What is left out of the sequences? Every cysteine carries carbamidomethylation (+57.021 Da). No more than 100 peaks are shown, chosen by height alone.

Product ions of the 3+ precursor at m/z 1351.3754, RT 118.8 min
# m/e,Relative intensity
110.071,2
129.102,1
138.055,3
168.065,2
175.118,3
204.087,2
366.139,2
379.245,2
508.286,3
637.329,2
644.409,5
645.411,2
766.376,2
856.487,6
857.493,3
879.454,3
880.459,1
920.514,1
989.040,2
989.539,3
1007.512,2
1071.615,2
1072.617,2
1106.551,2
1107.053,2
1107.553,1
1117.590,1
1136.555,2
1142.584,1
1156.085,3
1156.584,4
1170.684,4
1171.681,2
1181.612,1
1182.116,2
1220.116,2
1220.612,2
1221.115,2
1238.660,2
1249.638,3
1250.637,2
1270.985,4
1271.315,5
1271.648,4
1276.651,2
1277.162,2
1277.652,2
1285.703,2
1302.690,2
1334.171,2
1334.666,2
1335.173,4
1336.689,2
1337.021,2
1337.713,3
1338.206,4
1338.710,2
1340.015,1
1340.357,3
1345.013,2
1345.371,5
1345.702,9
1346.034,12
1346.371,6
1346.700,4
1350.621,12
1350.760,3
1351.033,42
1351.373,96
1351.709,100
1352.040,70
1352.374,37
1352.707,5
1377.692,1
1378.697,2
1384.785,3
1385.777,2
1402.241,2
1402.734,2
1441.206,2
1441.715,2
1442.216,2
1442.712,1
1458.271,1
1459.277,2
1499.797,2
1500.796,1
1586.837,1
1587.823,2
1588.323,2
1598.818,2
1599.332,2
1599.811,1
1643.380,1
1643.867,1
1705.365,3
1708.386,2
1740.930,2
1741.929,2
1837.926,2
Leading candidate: KLHEEEIQELQAQIQEQHVQIDVDVSKPDLTAALR as its M+1 isotope (fairly high, 90%)
Chemical formula: C175H288N50O60 | Calculated monoisotopic mass: 4050.1022 Da | Explained intensity: 80% | Cleavages seen: 23 of 34 | Source protein: Vimentin (VIM, P08670) | Residues: 236-270 | Taxon: Homo sapiens | Observed mass: 4051.104 Da (M+1 peak)
Ion assignments: 1351.71 precursor^3+ 13C2, 1351.37 precursor^3+ 13C, 1352.04 precursor^3+ 13C3, 1351.03 precursor^3+, 1346.03 precursor-17^3+ 13C2, 1345.70 precursor-17^3+ 13C, 1346.37 precursor-17^3+ 13C3, 856.49 y8, 1345.37 precursor-17^3+, 644.41 y6, 1156.58 b19^2+ 13C, 1170.68 y11, 1338.21 y24^2+ 13C, 1335.17 b22^2+ 13C2, 879.45 b7, 175.12 y1, 508.29 b4, 1337.71 y24^2+, 989.54 y18^2+ 13C, 1249.64 b10, 857.49 y8 13C, 1156.09 b19^2+, 1384.79 y13, 1277.16 b21^2+ 13C, 1071.62 y10, 1007.51 b8, 1441.72 b24^2+ 13C, 1334.67 b22^2+ 13C, 1220.12 b20^2+, 1220.61 b20^2+ 13C, 1221.12 b20^2+ 13C2, 1136.56 b9, 1250.64 b10 13C, 1182.12 y21^2+ 13C, 766.38 b6, 1385.78 y13 13C, 1276.65 b21^2+, 1171.68 y11 13C, 379.25 b3, 1338.71 y24^2+ 13C2, 989.04 y18^2+, 1106.55 b18^2+, 1334.17 b22^2+, 1107.05 b18^2+ 13C, 110.07 immonium H, 1345.01 precursor-18^3+, 1378.70 b11 13C, 637.33 b5, 1442.22 b24^2+ 13C2, 1072.62 y10 13C, 1741.93 y16 13C, 1499.80 y14, 1285.70 y12, 1740.93 y16, 1441.21 b24^2+, 645.41 y6 13C, 1377.69 b11, 1643.38 y29^2+, 1458.27 y26^2+, 1586.84 y28^2+, 1117.59 y20^2+, 1442.71 b24^2+ 13C3, 1500.80 y14 13C, 880.46 b7 13C, 1181.61 y21^2+, 1107.55 b18^2+ 13C2, 920.51 y17^2+

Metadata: The material is from Homo sapiens. Cleaved with trypsin. How were the ions fragmented? By HCD.